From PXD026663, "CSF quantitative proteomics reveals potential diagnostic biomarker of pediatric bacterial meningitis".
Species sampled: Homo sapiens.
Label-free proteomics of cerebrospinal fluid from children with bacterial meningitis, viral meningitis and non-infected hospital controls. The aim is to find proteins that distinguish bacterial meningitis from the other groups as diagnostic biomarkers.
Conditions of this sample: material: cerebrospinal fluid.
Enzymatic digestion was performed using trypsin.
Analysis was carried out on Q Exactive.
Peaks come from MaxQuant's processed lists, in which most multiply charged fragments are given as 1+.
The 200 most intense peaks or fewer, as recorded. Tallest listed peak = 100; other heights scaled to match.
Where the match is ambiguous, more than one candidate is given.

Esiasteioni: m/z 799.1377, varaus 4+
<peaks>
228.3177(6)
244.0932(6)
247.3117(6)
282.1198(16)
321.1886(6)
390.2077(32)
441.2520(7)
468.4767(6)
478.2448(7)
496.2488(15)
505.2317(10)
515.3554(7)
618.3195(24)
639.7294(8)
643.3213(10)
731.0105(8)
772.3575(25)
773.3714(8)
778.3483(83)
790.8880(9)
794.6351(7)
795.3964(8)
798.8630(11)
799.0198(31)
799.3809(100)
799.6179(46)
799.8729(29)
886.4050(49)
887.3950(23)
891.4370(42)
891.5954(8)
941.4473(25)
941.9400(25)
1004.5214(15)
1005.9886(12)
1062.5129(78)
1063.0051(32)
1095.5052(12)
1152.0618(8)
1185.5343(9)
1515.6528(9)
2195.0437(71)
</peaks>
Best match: [Carbamidomethyl]-HSTIFENLANKADRDQYELLC[Carbamidomethyl]LDNTR
How sure: 0.50
Alternative assignments: H[Carbamidomethyl]STIFENLANKADRDQYELLC[Carbamidomethyl]LDNTR (confidence 0.20)
The peaks do not settle the modification site.
Measured neutral mass: 3192.522 Da
Ions assigned (first sequence): y3 390.2077 | y4 505.2317 | y5 618.3195 | y6 778.3483 | y7 891.4370 | y8 1004.5214 | y15 2+ 941.4473 | y17 2+ 1062.5129 | y18 2195.0437 | b2 282.1198 | b4 496.2488 | b5 643.3213 | b6 772.3575 | b7 886.4050 | b18 2+ 1095.5052 | b19 2+ 1152.0618 | b4-H2O 478.2448 | precursor-H2O 4+ 794.6351 | int EN 244.0932 | y17 2+ 13C 1063.0051